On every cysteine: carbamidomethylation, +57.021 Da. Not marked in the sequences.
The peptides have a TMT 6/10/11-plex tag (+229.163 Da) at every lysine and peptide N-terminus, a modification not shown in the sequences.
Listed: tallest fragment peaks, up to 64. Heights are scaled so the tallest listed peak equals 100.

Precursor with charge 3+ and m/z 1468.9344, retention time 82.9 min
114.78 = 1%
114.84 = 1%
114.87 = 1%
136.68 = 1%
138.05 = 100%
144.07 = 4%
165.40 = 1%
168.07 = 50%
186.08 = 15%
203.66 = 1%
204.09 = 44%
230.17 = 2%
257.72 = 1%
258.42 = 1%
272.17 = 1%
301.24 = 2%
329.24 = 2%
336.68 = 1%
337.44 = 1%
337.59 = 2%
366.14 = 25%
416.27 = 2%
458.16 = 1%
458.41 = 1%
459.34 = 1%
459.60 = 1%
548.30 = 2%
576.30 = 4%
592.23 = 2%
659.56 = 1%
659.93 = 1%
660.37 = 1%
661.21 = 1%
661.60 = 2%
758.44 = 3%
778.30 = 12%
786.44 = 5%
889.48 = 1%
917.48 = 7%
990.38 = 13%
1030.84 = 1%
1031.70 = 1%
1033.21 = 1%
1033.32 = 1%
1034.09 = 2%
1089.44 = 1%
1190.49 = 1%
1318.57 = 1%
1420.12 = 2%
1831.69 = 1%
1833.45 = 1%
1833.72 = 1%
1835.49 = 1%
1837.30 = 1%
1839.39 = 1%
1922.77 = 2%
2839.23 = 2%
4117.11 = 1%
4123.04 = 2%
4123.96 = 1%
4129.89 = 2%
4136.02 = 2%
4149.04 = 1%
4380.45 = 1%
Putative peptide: VSCPIMPCSNATVPDGECCPR, glycosylated (about 1769 Da of glycan, composition uncertain)
ID confidence: strong
Alternatives: none
Fragment ions: y2 +PR (272.17); y4 +CC (592.23); y6 +GE (778.30); y8 +PD (990.38); y9 +V (1089.44); y10 +T (1190.49); b1 +V (329.24); b2 +S (416.27); b3 +C (576.30); b5 +PI (786.44); b6 +M (917.48); a1 (301.24); a3 (548.30); a5 (758.44); a6 (889.48); ox HexNAc fragment (138.05); ox HexNAc fragment (144.07); ox HexNAc-2H2O (168.07); ox HexNAc-H2O (186.08); ox HexNAc (204.09); ox HexHexNAc (366.14); Y0 2+ (1318.57); Y1 2+ (1420.12); Y1 (2839.23); intact tag (230.17)

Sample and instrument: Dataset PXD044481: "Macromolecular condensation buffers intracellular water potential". Derived from Mus musculus. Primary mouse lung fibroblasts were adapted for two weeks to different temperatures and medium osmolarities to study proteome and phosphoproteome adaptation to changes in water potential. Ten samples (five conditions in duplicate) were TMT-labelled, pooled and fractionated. Conditions of this sample: material: primary lung fibroblasts; tmt channels: control, hypoosmotic, hyperosmotic, low temperature, high temperature (duplicates) mixed in one run. Proteolysis: trypsin. How were the spectra acquired? On Q Exactive, using HCD.